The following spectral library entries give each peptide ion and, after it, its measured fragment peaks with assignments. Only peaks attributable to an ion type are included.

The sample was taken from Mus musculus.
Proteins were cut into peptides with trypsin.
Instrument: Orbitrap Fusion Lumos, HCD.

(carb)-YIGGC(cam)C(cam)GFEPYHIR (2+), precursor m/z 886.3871
133.04 : 7 <imm. C(cam)>
136.08 : 10 <imm. Y>
175.12 : 20 <y1>
179.08 : 30 <a1>
207.08 : 38 <b1>
218.06 : 4 <int. GC(cam)>
228.13 : 3 <int. IGG>
275.08 : 8 <int. GGC(cam)>
288.20 : 17 <y2>
320.16 : 15 <b2>
377.18 : 9 <b3>
388.16 : 5 <int. IGGC(cam)>
425.26 : 18 <y3>
434.20 : 8 <b4>
494.17 : 3 <int. C(cam)GFE>
588.33 : 7 <y4>
589.77 : 6 <y9(2+)>
668.35 : 4 <y5-17>
669.79 : 8 <y10(2+)>
685.38 : 100 <y5>
698.30 : 12 <y11(2+)>
726.81 : 39 <y12(2+)>
774.84 : 3 <y13-17(2+)>
783.35 : 46 <y13(2+)>
814.42 : 32 <y6>
877.87 : 5 <p-17(2+)>
961.49 : 16 <y7>
1001.49 : 4 <y8-17>
1018.51 : 55 <y8>
1161.51 : 4 <y9-17>
1178.54 : 44 <y9>
1338.58 : 14 <y10>
1395.59 : 24 <y11>
1435.58 : 5 <y12-17>
1452.61 : 81 <y12>
1565.70 : 8 <y13>
Assignment confidence: high, 85%

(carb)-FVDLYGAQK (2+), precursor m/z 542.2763
120.08 : 34 <imm. F>
147.11 : 10 <y1>
163.09 : 82 <a1>
191.08 : 78 <b1>
258.15 : 9 <y2-17>
275.17 : 10 <y2>
290.15 : 10 <b2>
346.21 : 11 <y3>
403.23 : 34 <y4>
405.17 : 13 <b3>
566.29 : 38 <y5>
679.38 : 22 <y6>
794.40 : 100 <y7>
893.47 : 28 <y8>
Assignment confidence: high, 90%

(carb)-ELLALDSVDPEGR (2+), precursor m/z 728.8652
173.06 : 64 <b1>
175.12 : 57 <y1>
286.14 : 89 <b2>
399.22 : 87 <b3>
458.23 : 100 <y4>
759.36 : 91 <y7>
874.39 : 90 <y8>
Assignment confidence: high, 90%

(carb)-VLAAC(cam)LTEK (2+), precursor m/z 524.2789
129.10 : 4 <y1-18>
143.08 : 44 <b1>
147.11 : 5 <y1>
157.13 : 5 <int. LA-28>
185.13 : 4 <int. LA>
187.14 : 15 <int. LT-28>
197.13 : 9 <int. LT-18>
215.14 : 5 <int. LT>
232.08 : 4 <int. AC(cam)>
256.17 : 43 <b2>
258.15 : 3 <y2-18>
276.16 : 5 <y2>
303.11 : 6 <int. AAC(cam)>
327.20 : 14 <b3>
377.20 : 15 <y3>
398.24 : 4 <b4>
416.20 : 3 <int. LAAC(cam)>
453.24 : 4 <y8(2+)>
490.28 : 8 <y4>
650.32 : 24 <y5>
721.35 : 58 <y6>
792.39 : 100 <y7>
905.48 : 56 <y8>
Assignment confidence: high, 85%